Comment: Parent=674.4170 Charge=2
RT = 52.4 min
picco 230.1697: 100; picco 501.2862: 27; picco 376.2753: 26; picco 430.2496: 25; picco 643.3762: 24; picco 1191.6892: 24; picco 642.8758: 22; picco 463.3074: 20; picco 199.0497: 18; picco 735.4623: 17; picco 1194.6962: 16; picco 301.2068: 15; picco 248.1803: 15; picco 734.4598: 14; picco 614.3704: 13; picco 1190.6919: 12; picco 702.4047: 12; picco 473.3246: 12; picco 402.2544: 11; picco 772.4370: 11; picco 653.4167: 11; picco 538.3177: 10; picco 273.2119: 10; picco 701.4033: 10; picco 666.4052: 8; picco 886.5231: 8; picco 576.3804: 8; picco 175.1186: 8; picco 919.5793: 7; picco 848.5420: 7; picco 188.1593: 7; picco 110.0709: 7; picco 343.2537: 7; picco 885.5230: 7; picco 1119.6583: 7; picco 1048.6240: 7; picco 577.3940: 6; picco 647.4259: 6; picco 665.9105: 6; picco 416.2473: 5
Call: [TMT6plex]-AEAISALSK[TMT6plex]
Estimated confidence: confident
Modified residues: a TMT 6/10/11-plex tag on the N-terminus and a TMT 6/10/11-plex tag on K9
Error: +1.4 ppm
Bond coverage: 8 of 8
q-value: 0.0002
Protein match: Golgin subfamily A member 4 (Golga4, Q91VW5)
Position in protein: 1408-1416
Organism: Mus musculus
Observed mass: 1346.819 Da
Order not shown by the fragments: none
What each peak is:
picco 230.1697: 100 intact tag; picco 501.2862: 27 b3; picco 376.2753: 26 y1; picco 430.2496: 25 b2; picco 643.3762: 24 n/a; picco 1191.6892: 24 n/a; picco 642.8758: 22 n/a; picco 463.3074: 20 y2; picco 199.0497: 18 n/a; picco 735.4623: 17 n/a; picco 1194.6962: 16 n/a; picco 301.2068: 15 b1; picco 248.1803: 15 n/a; picco 734.4598: 14 y5; picco 614.3704: 13 b4; picco 1190.6919: 12 n/a; picco 702.4047: 12 n/a; picco 473.3246: 12 n/a; picco 402.2544: 11 a2; picco 772.4370: 11 b6; picco 653.4167: 11 n/a; picco 538.3177: 10 n/a; picco 273.2119: 10 a1; picco 701.4033: 10 b5; picco 666.4052: 8 n/a; picco 886.5231: 8 n/a; picco 576.3804: 8 n/a; picco 175.1186: 8 n/a; picco 919.5793: 7 n/a; picco 848.5420: 7 n/a; picco 188.1593: 7 n/a; picco 110.0709: 7 n/a; picco 343.2537: 7 n/a; picco 885.5230: 7 b7; picco 1119.6583: 7 n/a; picco 1048.6240: 7 n/a; picco 577.3940: 6 n/a; picco 647.4259: 6 y4; picco 665.9105: 6 n/a; picco 416.2473: 5 n/a

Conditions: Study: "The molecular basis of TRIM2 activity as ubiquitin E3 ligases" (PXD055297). Species in the dataset: Homo sapiens and Mus musculus. The sample: method: TMT isobaric labelling, high pH reversed-phase fractionation, nanoLC-MS/MS DDA; fraction: fraction 3. Digested with trypsin. Precursors were fragmented using HCD.